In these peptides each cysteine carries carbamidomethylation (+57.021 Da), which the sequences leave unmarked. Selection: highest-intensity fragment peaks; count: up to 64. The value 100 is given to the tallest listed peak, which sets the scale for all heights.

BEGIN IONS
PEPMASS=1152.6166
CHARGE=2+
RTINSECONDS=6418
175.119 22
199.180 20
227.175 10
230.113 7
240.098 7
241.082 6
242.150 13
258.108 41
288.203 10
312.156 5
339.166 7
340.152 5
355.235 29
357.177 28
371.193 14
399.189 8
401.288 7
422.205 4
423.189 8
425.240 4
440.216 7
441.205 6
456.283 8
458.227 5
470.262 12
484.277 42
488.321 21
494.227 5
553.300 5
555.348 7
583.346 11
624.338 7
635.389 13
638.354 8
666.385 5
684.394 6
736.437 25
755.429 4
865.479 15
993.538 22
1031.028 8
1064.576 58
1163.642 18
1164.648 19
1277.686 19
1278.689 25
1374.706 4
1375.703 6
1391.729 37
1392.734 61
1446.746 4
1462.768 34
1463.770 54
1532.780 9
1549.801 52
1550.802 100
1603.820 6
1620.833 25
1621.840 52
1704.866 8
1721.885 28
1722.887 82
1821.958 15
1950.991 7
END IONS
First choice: LIQEVTASANNVAQETFSLIR
ID confidence: high, 99%
Other possibilities: none in contention
Formula: C100H166N28O34
Matched intensity: 72%
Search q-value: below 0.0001
Protein match: ABC transporter B member 26 (KIW84_023056, A0A9D4YHW5)
Location: 351-371
Taxon: Pisum sativum
Measured neutral mass: 2303.219 Da
Order not shown by the fragments: none
Ions assigned: y1 (175.119), y2 (288.203), y3 (401.288), y4 (488.321), y5 (635.389), y6 (736.437), y7 (865.479), y8 (993.538), y9 (1064.576), y10 (1163.642), y11 (1277.686), y12 (1391.729), y13 (1462.768), y14 (1549.801), y15 (1620.833), y16 (1721.885), b2 (227.175), b3 (355.235), b4 (484.277), b5 (583.346), b6 (684.394), b7 (755.429), y12-NH3 (1374.706), y14-NH3 (1532.780), y15-NH3 (1603.820), y16-NH3 (1704.866), b6-H2O (666.385), a2 (199.180), a4 (456.283), a5 (555.348), int. ASA (230.113), int. QE-H2O (240.098), int. IQ (242.150), int. QE (258.108), int. QEV-H2O (339.166), int. QEV (357.177), int. IQE (371.193), int. QEVT (458.227), int. IQEV (470.262), y10 M+1 (1164.648), y11 M+1 (1278.689), y12-NH3 M+1 (1375.703), y12 M+1 (1392.734), y13 M+1 (1463.770)

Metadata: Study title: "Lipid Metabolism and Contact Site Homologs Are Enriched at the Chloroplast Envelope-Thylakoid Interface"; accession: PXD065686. The specimen is from Lathyrus oleraceus. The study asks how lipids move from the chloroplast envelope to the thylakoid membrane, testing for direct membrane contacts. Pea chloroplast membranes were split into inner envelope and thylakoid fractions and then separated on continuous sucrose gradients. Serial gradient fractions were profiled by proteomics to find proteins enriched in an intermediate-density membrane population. The sample: material: chloroplast membrane fraction; extract: sucrose gradient membrane fraction, in-gel tryptic digest. Digest: trypsin. Instrument: Orbitrap Eclipse.